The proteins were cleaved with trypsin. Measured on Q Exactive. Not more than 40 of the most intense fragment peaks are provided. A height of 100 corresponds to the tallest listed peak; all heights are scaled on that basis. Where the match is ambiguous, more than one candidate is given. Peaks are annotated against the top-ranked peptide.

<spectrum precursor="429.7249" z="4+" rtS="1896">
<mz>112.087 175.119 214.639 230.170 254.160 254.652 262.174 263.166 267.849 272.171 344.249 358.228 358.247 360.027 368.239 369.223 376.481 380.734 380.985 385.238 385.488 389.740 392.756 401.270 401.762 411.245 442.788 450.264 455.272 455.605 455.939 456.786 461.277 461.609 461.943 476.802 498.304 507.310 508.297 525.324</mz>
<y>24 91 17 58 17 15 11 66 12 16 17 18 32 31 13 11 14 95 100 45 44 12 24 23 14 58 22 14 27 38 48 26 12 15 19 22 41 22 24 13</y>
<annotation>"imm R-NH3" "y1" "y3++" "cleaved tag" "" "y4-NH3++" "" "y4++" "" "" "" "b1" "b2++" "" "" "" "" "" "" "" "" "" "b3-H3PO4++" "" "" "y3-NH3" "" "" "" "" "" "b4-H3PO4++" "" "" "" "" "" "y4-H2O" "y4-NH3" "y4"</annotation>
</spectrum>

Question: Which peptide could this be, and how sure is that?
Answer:
1. (tmt)-QK(tmt)S(ph)QT(ph)PPRR: 99%

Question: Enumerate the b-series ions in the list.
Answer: b1 and b2.

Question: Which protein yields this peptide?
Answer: Serine/arginine repetitive matrix protein 2 (SRRM2, Q9UQ35), residues 788 to 796.